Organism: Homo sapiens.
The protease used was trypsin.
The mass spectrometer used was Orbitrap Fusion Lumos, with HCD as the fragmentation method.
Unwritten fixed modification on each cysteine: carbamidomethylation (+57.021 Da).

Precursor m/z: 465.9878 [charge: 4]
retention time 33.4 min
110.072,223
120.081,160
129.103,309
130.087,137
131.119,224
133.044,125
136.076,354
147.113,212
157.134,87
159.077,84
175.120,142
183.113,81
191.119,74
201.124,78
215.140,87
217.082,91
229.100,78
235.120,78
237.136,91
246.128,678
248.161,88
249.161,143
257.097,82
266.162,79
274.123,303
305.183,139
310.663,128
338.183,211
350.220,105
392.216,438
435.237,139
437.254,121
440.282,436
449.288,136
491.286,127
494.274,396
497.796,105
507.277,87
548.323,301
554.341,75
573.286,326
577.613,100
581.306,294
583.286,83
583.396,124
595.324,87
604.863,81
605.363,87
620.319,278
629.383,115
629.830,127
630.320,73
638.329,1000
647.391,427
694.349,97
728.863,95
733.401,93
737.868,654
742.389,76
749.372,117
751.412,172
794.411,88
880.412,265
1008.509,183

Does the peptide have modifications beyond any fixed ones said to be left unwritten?
No, nothing to report.

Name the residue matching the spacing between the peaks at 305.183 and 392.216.
gap=87.033; residue=serine (S); residue mass=87.032

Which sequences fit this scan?
LCLSEIHKMEEVSGTK
Chance of being right: 99%
Other possibilities: n/a

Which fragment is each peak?
110.072: imm H, 129.103: y1-H2O, 130.087: y1-NH3, 133.044: imm C(cam), 147.113: y1, 159.077: int. GT, 183.113: int. LS-H2O, 201.124: int. LS, 217.082: int. SE, 246.128: a2, 248.161: y2, 266.162: int. HK, 274.123: b2, 305.183: y3, 392.216: y4, 491.286: y5, 573.286: y10^2+, 583.286: y15^3+, 629.830: y11^2+, 694.349: y12^2+, 728.863: y13-H2O^2+, 737.868: y13^2+, 749.372: y7, 794.411: y14^2+, 880.412: y8, 1008.509: y9

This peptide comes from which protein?
Insulin receptor (INSR, P06213), residues 461 to 476.

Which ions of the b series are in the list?
b2.

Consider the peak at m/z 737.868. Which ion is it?
m/z 737.868 corresponds to y13^2+, i.e. the last 13 residues (SEIHKMEEVSGTK), charge 2+.